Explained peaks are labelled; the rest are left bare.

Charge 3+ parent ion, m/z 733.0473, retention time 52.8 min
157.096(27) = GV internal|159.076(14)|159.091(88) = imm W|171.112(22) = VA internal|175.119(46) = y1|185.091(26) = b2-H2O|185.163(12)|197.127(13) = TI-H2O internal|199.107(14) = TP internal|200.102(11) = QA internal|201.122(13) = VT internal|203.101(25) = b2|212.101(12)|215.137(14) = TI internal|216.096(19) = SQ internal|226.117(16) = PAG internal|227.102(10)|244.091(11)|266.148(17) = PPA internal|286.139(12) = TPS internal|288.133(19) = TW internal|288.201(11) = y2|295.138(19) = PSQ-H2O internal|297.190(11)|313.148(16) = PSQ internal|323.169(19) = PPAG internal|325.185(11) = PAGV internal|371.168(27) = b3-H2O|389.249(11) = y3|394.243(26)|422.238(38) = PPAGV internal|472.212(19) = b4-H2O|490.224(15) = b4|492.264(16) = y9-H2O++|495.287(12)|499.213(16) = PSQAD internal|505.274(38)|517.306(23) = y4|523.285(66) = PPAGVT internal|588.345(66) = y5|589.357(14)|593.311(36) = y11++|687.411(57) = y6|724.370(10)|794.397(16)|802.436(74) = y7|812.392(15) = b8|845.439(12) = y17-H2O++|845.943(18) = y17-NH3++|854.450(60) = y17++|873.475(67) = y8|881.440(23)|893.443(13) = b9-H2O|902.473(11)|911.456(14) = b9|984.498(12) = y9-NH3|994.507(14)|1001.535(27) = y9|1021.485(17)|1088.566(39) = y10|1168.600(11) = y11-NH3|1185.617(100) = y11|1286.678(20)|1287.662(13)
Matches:
1) TTWTPPAGVTPSQADVAQTIR 0.99
Monoisotopic mass: 2196.1175 Da | Error: +1.2 ppm | Explained intensity: 82% | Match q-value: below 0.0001 | From protein: DUF1499 domain-containing protein (PTTT1_LOCUS21154, A0A8J9TL52) | Location: 68-88 | Protein's organism: Phaeodactylum tricornutum

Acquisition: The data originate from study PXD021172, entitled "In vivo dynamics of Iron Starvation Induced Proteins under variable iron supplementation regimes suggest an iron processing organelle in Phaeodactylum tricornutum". Sample species: Phaeodactylum tricornutum. The sample: material: cells. The digesting enzyme was trypsin. Instrument used: Q Exactive Plus.